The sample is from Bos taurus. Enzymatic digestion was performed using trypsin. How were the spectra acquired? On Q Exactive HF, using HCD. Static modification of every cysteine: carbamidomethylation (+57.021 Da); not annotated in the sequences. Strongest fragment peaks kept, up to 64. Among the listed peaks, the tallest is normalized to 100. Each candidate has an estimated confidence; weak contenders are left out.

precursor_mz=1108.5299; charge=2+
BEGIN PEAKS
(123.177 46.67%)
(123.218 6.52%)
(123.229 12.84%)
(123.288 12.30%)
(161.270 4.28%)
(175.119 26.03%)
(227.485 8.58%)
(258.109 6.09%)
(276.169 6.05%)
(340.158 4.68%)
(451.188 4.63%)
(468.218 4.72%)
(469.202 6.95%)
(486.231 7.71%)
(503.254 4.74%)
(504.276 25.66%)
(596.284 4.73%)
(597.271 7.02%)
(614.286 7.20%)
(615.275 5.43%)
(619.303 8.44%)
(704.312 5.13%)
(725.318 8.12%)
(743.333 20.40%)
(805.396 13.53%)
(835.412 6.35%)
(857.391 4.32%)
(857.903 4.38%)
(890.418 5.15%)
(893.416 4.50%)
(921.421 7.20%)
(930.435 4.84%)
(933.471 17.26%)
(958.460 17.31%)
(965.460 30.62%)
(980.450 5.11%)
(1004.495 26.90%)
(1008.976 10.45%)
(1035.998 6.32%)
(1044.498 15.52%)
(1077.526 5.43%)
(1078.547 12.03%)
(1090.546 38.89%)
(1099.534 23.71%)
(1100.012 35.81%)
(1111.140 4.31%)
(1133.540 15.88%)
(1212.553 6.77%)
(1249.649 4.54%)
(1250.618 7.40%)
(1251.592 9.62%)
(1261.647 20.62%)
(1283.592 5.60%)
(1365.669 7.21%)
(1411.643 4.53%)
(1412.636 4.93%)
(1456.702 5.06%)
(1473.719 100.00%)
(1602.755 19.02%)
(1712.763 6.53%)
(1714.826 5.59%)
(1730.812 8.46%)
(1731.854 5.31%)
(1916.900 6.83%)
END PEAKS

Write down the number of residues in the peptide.
22 residues.

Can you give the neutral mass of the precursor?
Result 2215.045 Da; calc: (m/z − 1.00728) × 2.

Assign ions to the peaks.
175.119 = y1 +R, 276.169 = y2 +T, 504.276 = y4 +EV, 619.303 = y5 +D, 805.396 = y7 +SV, 933.471 = y9 +GA, 1004.495 = y10 +A, 1133.540 = y11 +E, 1261.647 = y12 +K, 1473.719 = y14 +PD, 1602.755 = y15 +E, 1730.812 = y16 +Q, 958.460 = y18++ +GQ, 1008.976 = y19++ +T, 1044.498 = y20++ +A, 486.231 = b6, 614.286 = b7 +Q, 743.333 = b8 +E, 1212.553 = b12, 1283.592 = b13 +A, 1411.643 = b15 +GA, 1712.763 = b18 +SVD, 921.421 = b19++ +E, 1456.702 = y14-NH3, 857.391 = y16-NH3++, 1035.998 = y20-NH3++, 340.158 = b5-H2O, 468.218 = b6-H2O, 469.202 = b6-NH3, 596.284 = b7-H2O, 597.271 = b7-NH3, 725.318 = b8-H2O, 1099.534 = precursor-H2O++, 1100.012 = precursor-NH3++, 258.109 = internal QE, 1412.636 = b15 iso1

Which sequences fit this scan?
GAATGQQEPDKEAGASVDEVTR
Match probability: 99%